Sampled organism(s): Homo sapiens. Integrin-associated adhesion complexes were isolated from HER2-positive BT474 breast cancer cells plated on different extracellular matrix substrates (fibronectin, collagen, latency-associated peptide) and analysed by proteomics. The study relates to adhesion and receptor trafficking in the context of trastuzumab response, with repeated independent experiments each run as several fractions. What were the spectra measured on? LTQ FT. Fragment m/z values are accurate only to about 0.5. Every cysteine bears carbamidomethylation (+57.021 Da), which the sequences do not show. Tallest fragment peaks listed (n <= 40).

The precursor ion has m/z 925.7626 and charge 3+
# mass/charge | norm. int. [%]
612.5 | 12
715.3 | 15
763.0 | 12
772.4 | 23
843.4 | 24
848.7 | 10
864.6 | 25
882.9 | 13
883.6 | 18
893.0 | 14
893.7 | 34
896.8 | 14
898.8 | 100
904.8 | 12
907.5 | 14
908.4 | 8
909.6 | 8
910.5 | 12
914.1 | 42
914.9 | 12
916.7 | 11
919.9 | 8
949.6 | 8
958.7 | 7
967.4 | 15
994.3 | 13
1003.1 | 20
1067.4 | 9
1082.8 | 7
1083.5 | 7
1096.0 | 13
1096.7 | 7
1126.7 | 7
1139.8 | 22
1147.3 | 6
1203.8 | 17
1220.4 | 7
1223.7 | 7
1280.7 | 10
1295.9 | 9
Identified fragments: none made
Top hit: no confident match